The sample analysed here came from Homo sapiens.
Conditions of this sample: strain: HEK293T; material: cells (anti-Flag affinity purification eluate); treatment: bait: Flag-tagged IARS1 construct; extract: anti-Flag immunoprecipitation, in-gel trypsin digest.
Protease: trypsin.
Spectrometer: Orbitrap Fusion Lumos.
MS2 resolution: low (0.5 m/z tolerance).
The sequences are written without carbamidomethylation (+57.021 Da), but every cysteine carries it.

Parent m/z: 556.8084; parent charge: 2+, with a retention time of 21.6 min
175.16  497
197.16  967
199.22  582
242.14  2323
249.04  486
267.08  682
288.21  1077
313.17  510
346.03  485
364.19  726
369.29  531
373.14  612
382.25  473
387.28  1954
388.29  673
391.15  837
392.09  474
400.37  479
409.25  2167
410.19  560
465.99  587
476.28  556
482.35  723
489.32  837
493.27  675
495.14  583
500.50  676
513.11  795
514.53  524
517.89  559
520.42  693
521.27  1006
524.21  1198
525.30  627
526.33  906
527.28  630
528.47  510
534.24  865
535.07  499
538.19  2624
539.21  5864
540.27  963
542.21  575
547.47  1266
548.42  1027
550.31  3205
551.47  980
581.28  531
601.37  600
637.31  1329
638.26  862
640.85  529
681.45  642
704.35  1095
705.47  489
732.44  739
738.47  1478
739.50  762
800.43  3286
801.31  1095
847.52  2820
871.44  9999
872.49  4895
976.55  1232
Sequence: IKAYIDSFR (0.99)
PTMs: none | Theoretical neutral mass: 1111.6026 Da | Error: -0.3 ppm
Interpreted peaks:
175.16  497 y1
197.16  967 unassigned
199.22  582 unassigned
242.14  2323 b2
249.04  486 unassigned
267.08  682 unassigned
288.21  1077 unassigned
313.17  510 b3
346.03  485 unassigned
364.19  726 unassigned
369.29  531 unassigned
373.14  612 unassigned
382.25  473 unassigned
387.28  1954 unassigned
388.29  673 unassigned
391.15  837 y3-H2O
392.09  474 unassigned
400.37  479 unassigned
409.25  2167 y3
410.19  560 y3 isotope
465.99  587 unassigned
476.28  556 b4
482.35  723 unassigned
489.32  837 unassigned
493.27  675 unassigned
495.14  583 unassigned
500.50  676 unassigned
513.11  795 unassigned
514.53  524 unassigned
517.89  559 unassigned
520.42  693 unassigned
521.27  1006 unassigned
524.21  1198 y4
525.30  627 unassigned
526.33  906 unassigned
527.28  630 unassigned
528.47  510 unassigned
534.24  865 unassigned
535.07  499 unassigned
538.19  2624 unassigned
539.21  5864 unassigned
540.27  963 unassigned
542.21  575 unassigned
547.47  1266 unassigned
548.42  1027 unassigned
550.31  3205 unassigned
551.47  980 unassigned
581.28  531 unassigned
601.37  600 unassigned
637.31  1329 y5
638.26  862 unassigned
640.85  529 unassigned
681.45  642 unassigned
704.35  1095 b6
705.47  489 b6 isotope
732.44  739 unassigned
738.47  1478 unassigned
739.50  762 unassigned
800.43  3286 y6
801.31  1095 y6 isotope
847.52  2820 unassigned
871.44  9999 y7
872.49  4895 y7 isotope
976.55  1232 unassigned